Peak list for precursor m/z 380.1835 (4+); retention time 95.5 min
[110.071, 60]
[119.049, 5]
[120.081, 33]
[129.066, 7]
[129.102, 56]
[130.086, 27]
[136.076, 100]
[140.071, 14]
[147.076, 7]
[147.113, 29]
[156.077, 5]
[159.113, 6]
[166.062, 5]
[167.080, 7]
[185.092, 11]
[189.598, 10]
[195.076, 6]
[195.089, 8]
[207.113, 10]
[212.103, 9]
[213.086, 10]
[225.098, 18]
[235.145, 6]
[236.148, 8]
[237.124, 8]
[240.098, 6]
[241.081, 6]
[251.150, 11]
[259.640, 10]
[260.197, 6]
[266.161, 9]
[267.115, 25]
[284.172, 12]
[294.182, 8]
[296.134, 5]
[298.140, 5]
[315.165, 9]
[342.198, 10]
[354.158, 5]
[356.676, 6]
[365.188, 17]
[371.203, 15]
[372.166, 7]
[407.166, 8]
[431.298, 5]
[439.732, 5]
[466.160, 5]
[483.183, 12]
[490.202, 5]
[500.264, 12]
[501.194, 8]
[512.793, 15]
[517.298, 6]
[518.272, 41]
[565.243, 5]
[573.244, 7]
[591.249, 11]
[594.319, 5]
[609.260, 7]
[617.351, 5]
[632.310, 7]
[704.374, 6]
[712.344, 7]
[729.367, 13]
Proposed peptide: QTGHTTYPNHSFK (prob. 90%)
Modifications: none
Formula: C67H96N20O21
Calculated mass: 1516.7059 Da
Precursor error: -0.7 ppm
Cleavages seen: 5 of 12
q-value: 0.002
Assignments:
ion	m/z
y1	147.113
y2	294.182
y4	518.272
y4^2+	259.640
y5	632.310
y6	729.367
y6^2+	365.188
y1-18	129.102
y1-17	130.086
y4-18	500.264
y6-17	712.344
y6-17^2+	356.676
b2-18	212.103
b2-17	213.086
b4-17	407.166
b6-17	609.260
internal GH	195.089
internal HS	225.098
internal TGH	296.134
internal HSF-18	354.158
internal HSF	372.166
imm H	110.071
imm F	120.081
imm Y	136.076

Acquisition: Sample conditions: organism: Helicobacter pylori. Proteins were subjected to digestion with trypsin.